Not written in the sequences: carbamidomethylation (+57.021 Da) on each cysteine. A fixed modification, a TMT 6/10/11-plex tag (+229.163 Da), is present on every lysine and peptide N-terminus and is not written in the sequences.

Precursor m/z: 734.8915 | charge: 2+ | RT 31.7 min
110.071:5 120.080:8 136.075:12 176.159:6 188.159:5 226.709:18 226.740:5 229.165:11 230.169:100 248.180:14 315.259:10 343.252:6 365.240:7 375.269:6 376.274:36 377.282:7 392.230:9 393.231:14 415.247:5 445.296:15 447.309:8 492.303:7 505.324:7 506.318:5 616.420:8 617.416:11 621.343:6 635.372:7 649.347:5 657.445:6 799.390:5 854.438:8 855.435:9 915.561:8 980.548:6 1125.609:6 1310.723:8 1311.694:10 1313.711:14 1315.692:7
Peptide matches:
#1 YENYFFK (almost certain, 99%)
Mods: only the fixed ones
Molecular formula: C67[13C]8H103N11[15N]2O17
Theoretical neutral mass: 1467.7804 Da
Matched intensity: 43%
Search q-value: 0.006
Neutral mass: 1467.768 Da
Peak annotations:
y1	376.274
b1	393.231
b4	799.390
y2-NH3	506.318
a1	365.240
immonium F	120.080
immonium Y	136.075
intact tag	230.169
y1+i	377.282

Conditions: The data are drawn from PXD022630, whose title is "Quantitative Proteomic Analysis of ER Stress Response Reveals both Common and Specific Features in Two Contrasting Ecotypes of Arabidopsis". The analysed material came from Arabidopsis thaliana. Experimental condition: material: whole seedlings. Protease used: trypsin. Instrument: Q Exactive, HCD.